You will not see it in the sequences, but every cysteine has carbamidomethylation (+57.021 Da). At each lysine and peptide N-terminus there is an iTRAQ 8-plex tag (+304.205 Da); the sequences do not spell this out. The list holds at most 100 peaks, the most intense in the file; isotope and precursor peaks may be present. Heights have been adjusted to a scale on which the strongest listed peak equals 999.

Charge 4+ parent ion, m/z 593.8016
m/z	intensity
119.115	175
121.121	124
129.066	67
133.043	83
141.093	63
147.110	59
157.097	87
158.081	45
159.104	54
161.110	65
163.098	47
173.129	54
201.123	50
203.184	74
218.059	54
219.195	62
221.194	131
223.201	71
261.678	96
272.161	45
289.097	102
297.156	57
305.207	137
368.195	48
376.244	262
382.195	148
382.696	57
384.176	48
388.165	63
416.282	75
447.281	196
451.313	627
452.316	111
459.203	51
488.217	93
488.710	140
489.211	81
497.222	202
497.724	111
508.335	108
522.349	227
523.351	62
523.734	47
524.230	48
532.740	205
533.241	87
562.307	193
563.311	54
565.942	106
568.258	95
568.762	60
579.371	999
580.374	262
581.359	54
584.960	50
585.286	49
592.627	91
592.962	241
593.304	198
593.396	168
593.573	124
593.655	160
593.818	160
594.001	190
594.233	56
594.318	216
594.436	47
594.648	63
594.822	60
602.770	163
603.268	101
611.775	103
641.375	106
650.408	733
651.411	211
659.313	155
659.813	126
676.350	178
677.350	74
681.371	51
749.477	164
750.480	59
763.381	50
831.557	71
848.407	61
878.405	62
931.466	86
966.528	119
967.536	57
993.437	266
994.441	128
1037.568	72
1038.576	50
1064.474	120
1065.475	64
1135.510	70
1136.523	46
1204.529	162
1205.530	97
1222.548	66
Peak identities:
  451.313 y1
  522.349 y2
  261.678 y2(2+)
  579.371 y3
  650.408 y4
  749.477 y5
  966.528 y7
  1037.568 y8
  376.244 b1
  447.281 b2
  562.307 b3
  676.350 b4
  763.381 b5
  878.405 b6
  993.437 b7
  1064.474 b8
  1135.510 b9
  1222.548 b10
  681.371 y12-18(2+)
  659.313 b4-17
  1204.529 b10-18
  129.066 internal-AG
  201.123 internal-SI
  218.059 internal-GC
  133.043 imm. C(cam)
  305.207 cleaved tag
  119.115 reporter ion
  121.121 reporter ion
  452.316 y1 isotope
  523.351 y2 isotope
  563.311 b3 isotope
  580.374 y3 isotope
  651.411 y4 isotope
  677.350 b4 isotope
  750.480 y5 isotope
  967.536 y7 isotope
  994.441 b7 isotope
  1038.576 y8 isotope
  1065.475 b8 isotope
  1136.523 b9 isotope
  1205.530 b10-18 isotope
Proposed peptide: AADNSDDAASIAGCVAGAK
Confidence: near certain, 99%
Modifications: only the fixed ones
Elemental formula: C83[13C]14H162N28[15N]2O36S
Monoisotopic mass: 2371.1899 Da
Matched intensity: 55%
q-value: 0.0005

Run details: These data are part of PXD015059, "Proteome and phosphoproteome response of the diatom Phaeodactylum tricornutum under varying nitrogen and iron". The sample analysed here came from Phaeodactylum tricornutum. The sample: material: cells. Proteins were digested with trypsin. The mass spectrometer used for acquisition was LTQ Orbitrap Velos.